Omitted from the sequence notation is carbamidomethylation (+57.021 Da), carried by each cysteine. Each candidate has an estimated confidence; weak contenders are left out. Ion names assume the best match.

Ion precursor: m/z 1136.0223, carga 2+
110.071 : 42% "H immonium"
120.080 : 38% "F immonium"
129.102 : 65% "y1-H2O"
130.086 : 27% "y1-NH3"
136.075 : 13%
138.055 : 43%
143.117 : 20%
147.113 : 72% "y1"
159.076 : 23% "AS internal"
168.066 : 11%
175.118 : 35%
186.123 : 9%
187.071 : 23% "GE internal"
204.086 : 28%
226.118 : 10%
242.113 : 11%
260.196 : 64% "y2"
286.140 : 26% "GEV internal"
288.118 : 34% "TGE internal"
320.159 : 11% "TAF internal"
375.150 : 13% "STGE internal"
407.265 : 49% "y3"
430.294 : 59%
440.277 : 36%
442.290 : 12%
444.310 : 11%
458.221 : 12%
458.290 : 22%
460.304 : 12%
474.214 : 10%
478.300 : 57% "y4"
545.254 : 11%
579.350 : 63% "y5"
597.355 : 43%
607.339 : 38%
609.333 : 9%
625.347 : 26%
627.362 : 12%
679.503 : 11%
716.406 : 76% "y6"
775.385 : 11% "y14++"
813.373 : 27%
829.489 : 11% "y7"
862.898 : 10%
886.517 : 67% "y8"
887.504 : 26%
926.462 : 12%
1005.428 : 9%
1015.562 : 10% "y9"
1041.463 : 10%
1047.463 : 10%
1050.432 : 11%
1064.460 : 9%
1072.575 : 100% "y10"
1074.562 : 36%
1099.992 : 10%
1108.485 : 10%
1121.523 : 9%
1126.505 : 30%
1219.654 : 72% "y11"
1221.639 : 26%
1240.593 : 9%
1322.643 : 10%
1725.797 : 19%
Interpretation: EM(ox)ASTGEVACFGEGIHTAFLK
How sure: 99%
Also possible: n/a
Precursor error: -2.1 ppm
Bonds covered: 12 of 20
Precursor neutral mass: 2270.030 Da
Residues the ladder does not order: E1-E7, V8-C10

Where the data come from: The sample comes from Homo sapiens. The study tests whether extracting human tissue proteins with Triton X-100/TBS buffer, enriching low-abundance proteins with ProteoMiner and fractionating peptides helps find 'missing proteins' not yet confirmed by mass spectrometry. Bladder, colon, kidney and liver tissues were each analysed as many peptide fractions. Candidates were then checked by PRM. Sample conditions: material: liver tissue; method: LC-MS/MS, Q Exactive HF. Peptides were fragmented with HCD.